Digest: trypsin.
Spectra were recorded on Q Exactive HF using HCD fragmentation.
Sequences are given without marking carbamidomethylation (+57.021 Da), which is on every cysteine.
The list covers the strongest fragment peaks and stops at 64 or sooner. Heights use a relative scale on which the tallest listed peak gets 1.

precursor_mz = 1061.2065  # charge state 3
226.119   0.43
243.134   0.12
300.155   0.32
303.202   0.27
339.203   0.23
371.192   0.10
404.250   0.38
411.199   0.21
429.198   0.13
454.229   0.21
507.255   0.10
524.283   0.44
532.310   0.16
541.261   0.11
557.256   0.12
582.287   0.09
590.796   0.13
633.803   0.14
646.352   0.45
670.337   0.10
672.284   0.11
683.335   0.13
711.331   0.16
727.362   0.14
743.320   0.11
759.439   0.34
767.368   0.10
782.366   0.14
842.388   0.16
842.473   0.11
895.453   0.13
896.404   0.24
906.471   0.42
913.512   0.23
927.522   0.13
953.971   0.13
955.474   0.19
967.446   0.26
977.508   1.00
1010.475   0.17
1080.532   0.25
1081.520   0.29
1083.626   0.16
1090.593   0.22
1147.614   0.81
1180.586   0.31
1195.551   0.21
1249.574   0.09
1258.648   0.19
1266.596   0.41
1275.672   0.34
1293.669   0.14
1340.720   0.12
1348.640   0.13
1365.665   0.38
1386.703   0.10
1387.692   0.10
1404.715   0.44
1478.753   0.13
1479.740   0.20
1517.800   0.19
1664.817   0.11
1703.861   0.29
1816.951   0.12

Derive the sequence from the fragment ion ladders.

Precursor m/z 1061.2065, charge 3+, neutral mass 3180.598 Da.

Starting from water plus a proton (19.018), the y series reads from the C-terminus:
y ion 303.202: +284.184 = a gap that could be K + R
y ion 404.250: +101.048 = T
y ion 532.310: +128.060 = Q
y ion 646.352: +114.042 = N
y ion 759.439: +113.087 = L/I
y ion 906.471: +147.032 = M(+15.99)
y ion 977.508: +71.037 = A
y ion 1090.593: +113.085 = L/I
y ion 1147.614: +57.021 = G
y ion 1275.672: +128.058 = Q
y ion 1404.715: +129.043 = E
y ion 1517.800: +113.085 = L/I
y ion 1703.861: +186.061 = a gap that could be W, or A + D, or E + G
y ion 1816.951: +113.090 = L/I
Final y -> MH+: 1364.65 = a stretch of undetermined residues

b fragments, read from the N-terminus, starting with one proton (1.007):
b ion 411.199: +410.192 = a stretch of undetermined residues
b ion 524.283: +113.084 = L/I
b ion 767.368: +243.085 = a gap that could be D + Q, or E + N, or G + W
b ion 896.404: +129.036 = E
b ion 967.446: +71.042 = A
b ion 1080.532: +113.086 = L/I
b ion 1195.551: +115.019 = D
b ion 1266.596: +71.045 = A
b ion 1365.665: +99.069 = V
b ion 1478.753: +113.088 = L/I
b ion 1664.817: +186.064 = a gap that could be W, or A + D, or E + G

These steps get as far as [410.192]L[243.085]EALDAVL[186.064]LEQGLAM(ox)LNQT[284.184], leaving the gaps open. Mass does not tell L from I, so L stands for either.

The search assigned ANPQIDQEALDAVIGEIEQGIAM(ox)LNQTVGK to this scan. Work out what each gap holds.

ANPQ accounts for the 410.192 gap (calc. 410.191).
DQ accounts for the 243.085 gap (calc. 243.086).
GE accounts for the 186.064 gap (calc. 186.064).
VGK accounts for the 284.184 gap (calc. 284.185).
The whole peptide comes to 3180.597 Da, against 3180.598 measured.

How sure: 0.99
Labelled peaks: internal PQ = 226.12; internal EI = 243.13; internal ALD = 300.16; y3 = 303.20; internal PQI = 339.20; internal IEQ = 371.19; y4 = 404.25; b4 = 411.20; internal EALD = 429.20; internal PQID = 454.23; b5-NH3 = 507.26; b5 = 524.28; y5 = 532.31; internal PQIDQ = 582.29; y6 = 646.35; internal PQIDQE = 711.33; y7 = 759.44; b7 = 767.37; y8-CH4SO = 842.47; b8 = 896.40; y8 = 906.47; y9-CH4SO = 913.51; b9 = 967.45; y9 = 977.51; b10 = 1080.53; y10 = 1090.59; y11 = 1147.61; b11 = 1195.55; b12-NH3 = 1249.57; y12-NH3 = 1258.65; b12 = 1266.60; y12 = 1275.67; y13-CH4SO = 1340.72; b13-NH3 = 1348.64; b13 = 1365.67; y13-H2O = 1386.70; y13-NH3 = 1387.69; y13 = 1404.72; b14 = 1478.75; y14 = 1517.80; b16 = 1664.82; y16 = 1703.86; y17 = 1816.95